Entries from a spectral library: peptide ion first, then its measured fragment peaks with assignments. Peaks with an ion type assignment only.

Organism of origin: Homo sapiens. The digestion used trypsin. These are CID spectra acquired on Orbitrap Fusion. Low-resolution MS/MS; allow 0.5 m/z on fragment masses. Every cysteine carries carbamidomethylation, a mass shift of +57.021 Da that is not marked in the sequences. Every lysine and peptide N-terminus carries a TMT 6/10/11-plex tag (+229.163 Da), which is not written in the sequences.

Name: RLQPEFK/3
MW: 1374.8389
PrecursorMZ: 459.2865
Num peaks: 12
314.3 293 b3++
375.3 425 y4++
376.3 749 y1
386.3 57 b1
427.4 520 b5++
499.3 182 b2
523.3 999 y2
524.4 140 y2 iso1
627.4 142 b3
628.4 56 b3 iso1
652.4 63 y3
749.5 257 y4
Assignment confidence: probable, 95%

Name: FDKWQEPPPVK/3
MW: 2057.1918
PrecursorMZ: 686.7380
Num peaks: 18
335.2 83 y4++
376.3 153 y1
383.8 248 y5++
475.4 30 y2
492.3 148 b2
493.5 29 b2 iso1
572.4 154 y3
573.4 53 y3 iso1
582.6 273 b5++
647.0 999 b6++
669.4 147 y4
680.9 135 prec-H2O+++
695.7 100 b7++
766.5 524 y5
767.4 166 y5 iso1
895.6 49 y6
1292.7 121 b6
1293.7 78 b6 iso1
Assignment confidence: confident, 99%

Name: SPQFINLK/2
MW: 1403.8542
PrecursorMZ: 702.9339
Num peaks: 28
289.2 178 a1
317.2 436 b1
376.3 276 y1
377.2 27 y1 iso1
489.3 133 y2
542.2 144 b3
545.0 178 y7++
586.4 59 y3-NH3
603.5 377 y3
604.4 95 y3 iso1
661.4 90 a4
689.4 217 b4
690.6 108 b4 iso1
693.9 393 prec-H2O++
716.5 239 y4
717.5 56 y4 iso1
774.5 39 a5
802.5 213 b5
803.5 68 b5 iso1
863.5 221 y5
864.6 70 y5 iso1
916.6 193 b6
917.6 55 b6 iso1
1029.6 160 b7
1030.7 71 b7 iso1
1071.7 43 y7-NH3
1088.7 999 y7
1089.7 305 y7 iso1
Assignment confidence: confident, 99%

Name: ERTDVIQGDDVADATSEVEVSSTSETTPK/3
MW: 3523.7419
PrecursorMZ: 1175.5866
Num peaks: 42
376.2 75 y1
473.3 540 y2
474.3 156 y2 iso1
574.4 95 y3
622.6 273 b9++
675.4 165 y4
679.8 346 b10++
731.4 233 b4
732.4 140 b4 iso1
786.5 67 y5-H2O
804.5 154 y5
822.6 696 b13++
830.6 75 b5
857.9 107 b14++
873.4 61 y6-H2O
891.6 270 y6
892.5 165 y6 iso1
908.7 98 b15++
926.5 56 b6-NH3
943.7 168 b6
944.6 65 b6 iso1
992.5 124 y7
1016.7 479 b17++
1066.4 336 b18++
1071.7 87 b7
1079.6 180 y8
1080.7 118 y8 iso1
1130.8 999 b19++
1166.7 278 y9
1167.6 166 y9 iso1
1180.5 100 b20++
1223.9 181 b21++
1243.7 194 b9
1265.7 118 y10
1358.7 55 b10
1426.0 274 b25++
1476.6 164 b26++
1493.8 78 y12
1643.8 129 b13
1644.9 82 b13 iso1
1710.0 62 y14
1881.9 103 y16
Assignment confidence: confident, 99%